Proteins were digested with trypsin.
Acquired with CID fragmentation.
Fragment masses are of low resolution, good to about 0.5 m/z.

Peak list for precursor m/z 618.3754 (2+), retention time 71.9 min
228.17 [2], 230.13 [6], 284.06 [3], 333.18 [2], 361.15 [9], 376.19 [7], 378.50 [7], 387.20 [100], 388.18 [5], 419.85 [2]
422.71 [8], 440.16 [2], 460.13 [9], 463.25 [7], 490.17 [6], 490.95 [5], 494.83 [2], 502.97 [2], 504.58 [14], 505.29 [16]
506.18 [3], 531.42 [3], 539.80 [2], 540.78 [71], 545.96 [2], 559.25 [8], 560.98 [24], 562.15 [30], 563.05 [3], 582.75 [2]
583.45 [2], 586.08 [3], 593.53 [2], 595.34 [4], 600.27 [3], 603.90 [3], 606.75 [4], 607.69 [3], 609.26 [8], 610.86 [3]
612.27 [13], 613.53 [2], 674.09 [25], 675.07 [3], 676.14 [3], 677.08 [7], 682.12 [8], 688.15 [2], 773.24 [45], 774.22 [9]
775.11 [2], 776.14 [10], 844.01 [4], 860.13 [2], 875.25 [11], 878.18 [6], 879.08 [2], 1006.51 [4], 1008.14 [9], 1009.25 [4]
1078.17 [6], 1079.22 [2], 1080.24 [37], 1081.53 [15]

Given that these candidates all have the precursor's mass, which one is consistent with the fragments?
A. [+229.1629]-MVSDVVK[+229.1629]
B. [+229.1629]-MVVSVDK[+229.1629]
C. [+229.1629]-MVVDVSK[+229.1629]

C: [+229.1629]-MVVDVSK[+229.1629]. Per candidate, the matched b and y ions number 6 for A, 9 for B and 12 for C.

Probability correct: 0.99
Peak identities:
333.18	a1
361.15	b1
376.19	y1
460.13	b2
463.25	y2
559.25	b3
562.15	y3
563.05	y3 13C
609.26	prec-H2O 2+
674.09	b4
675.07	b4 13C
677.08	y4
773.24	b5
774.22	b5 13C
776.14	y5
860.13	b6
875.25	y6